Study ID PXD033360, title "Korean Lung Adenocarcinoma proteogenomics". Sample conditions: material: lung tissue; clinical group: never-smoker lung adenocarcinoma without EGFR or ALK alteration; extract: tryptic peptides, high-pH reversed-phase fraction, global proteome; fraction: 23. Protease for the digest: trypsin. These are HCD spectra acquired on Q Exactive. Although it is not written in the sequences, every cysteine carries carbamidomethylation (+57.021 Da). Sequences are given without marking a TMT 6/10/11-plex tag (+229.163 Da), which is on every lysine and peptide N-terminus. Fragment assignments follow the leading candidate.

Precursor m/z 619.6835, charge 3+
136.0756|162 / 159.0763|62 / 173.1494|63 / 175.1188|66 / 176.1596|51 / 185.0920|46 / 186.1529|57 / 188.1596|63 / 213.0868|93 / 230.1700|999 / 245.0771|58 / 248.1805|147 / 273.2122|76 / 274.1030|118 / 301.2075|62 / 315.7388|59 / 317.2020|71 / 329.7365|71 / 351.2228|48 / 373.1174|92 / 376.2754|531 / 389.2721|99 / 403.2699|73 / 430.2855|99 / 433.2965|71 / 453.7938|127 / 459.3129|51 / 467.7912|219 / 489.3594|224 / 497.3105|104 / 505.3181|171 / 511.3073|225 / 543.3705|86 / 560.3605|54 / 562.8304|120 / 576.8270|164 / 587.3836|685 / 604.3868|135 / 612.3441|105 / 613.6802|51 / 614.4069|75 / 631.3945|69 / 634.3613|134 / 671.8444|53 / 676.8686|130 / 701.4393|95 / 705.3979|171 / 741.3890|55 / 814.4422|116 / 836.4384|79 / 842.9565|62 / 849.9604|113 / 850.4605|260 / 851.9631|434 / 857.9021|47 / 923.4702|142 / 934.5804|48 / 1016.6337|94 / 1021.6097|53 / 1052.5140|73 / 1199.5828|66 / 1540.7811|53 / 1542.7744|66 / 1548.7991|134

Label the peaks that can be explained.
230.1700	intact tag
273.2122	a1
301.2075	b1
329.7365	b2++
376.2754	y1
403.2699	b3++
467.7912	b4++
505.3181	y2
511.3073	b5++
576.8270	b6++
612.3441	b7++
613.6802	prec-H2O+++
634.3613	y3
676.8686	b8++
705.3979	y4
741.3890	b9++
836.4384	y5
923.4702	y6
934.5804	b4
1021.6097	b5
1052.5140	y7
1199.5828	y8

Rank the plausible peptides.
AKFESMAEEK
Est. probability: 0.99